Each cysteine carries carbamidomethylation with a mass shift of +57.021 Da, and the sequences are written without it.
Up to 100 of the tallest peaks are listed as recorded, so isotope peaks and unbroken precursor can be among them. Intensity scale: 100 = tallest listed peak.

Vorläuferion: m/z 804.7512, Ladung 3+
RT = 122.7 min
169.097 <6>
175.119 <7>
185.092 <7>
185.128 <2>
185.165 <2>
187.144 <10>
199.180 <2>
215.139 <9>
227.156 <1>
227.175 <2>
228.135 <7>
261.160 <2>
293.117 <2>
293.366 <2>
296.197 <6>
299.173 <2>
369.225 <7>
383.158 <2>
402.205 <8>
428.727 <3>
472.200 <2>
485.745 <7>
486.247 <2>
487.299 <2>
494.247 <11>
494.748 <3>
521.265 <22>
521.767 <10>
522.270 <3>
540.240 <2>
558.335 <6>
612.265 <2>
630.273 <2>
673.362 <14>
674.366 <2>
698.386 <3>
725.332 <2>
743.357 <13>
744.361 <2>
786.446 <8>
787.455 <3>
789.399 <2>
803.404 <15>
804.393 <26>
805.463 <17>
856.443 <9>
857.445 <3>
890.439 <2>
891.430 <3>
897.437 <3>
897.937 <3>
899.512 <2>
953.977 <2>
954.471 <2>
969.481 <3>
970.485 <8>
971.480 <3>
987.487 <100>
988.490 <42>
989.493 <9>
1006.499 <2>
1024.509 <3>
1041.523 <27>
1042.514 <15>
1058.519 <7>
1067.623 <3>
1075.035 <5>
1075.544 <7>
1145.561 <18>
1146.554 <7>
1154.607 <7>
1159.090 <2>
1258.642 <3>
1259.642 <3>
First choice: DPSTASALLNALLSAPSPSQTQSR - 99%
Modified residues: none
Theoretical neutral mass: 2411.2292 Da
Mass error: +1.1 ppm
Matched intensity: 56%
Backbone bonds with an ion: 13 of 23
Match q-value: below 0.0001
From protein: Transcriptional regulator, GntR family (Pden_3206, A1B6Z3)
Position in protein: 205-228
Measured neutral mass: 2411.232 Da
Peaks accounted for: 169.097 is int(AP), 175.119 is y1, 185.092 is a2, 185.128 is int(AL), 199.180 is int(LL-28), 227.175 is int(LL), 228.135 is int(LN), 299.173 is int(LNA), 383.158 is b4-18, 402.205 is y7(2+), 472.200 is b5, 494.247 is y9(2+), 494.748 is y9(2+) 13C, 612.265 is b7-18, 630.273 is b7, 743.357 is b8, 744.361 is b8 13C, 856.443 is b9, 857.445 is b9 13C, 890.439 is y8, 969.481 is y9-18, 970.485 is b10, 987.487 is y9, 988.490 is y9 13C, 989.493 is y9 13C2, 1041.523 is b11, 1058.519 is y10, 1145.561 is y11, 1154.607 is b12, 1258.642 is y12, 1259.642 is y12 13C

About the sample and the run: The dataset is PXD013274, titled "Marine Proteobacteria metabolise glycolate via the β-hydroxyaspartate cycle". Species: Paracoccus denitrificans PD1222. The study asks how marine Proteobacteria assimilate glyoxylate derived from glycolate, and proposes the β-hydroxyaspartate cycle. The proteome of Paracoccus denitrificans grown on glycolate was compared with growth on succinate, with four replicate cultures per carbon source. Sample details: strain: PD1222; material: cells; time: mid-exponential phase; extract: SDS lysate, tryptic peptides (SP3). The digest was prepared with trypsin. For these measurements the instrument was Q Exactive.